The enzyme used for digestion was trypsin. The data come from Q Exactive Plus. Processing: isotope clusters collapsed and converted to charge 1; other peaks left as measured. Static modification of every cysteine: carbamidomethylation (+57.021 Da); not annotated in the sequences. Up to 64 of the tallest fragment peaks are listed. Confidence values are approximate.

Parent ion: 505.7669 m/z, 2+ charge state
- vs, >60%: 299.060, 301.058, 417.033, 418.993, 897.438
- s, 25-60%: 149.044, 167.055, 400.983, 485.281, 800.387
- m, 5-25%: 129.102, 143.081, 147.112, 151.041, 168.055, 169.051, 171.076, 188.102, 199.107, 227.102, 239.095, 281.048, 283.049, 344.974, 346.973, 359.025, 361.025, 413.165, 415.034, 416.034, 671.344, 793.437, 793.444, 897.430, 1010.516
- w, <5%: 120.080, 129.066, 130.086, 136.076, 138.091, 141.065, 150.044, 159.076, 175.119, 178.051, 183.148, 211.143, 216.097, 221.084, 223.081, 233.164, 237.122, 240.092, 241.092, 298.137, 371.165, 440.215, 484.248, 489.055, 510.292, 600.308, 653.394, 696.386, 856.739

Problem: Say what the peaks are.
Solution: y1 at 175.119, y4 at 485.281, y5 at 600.308, y6 at 671.344, y7 at 800.387, y8 at 897.438, b2 at 211.143, y8-H2O 2+ at 440.215, a2 at 183.148, parent at 1010.516, PEA internal at 298.137, PEAD internal at 413.165

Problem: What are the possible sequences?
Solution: IPEADPNVR - 0.99

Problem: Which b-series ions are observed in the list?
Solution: b2.

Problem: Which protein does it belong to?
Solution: Glycosylasparaginase (BKM63_11290, A0A1J7BU23), residues 82 to 90.

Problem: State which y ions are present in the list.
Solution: y1, y4, y5, y6, y7 and y8.

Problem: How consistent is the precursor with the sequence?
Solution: The error is 0.0 ppm relative to the theoretical m/z of 505.7669.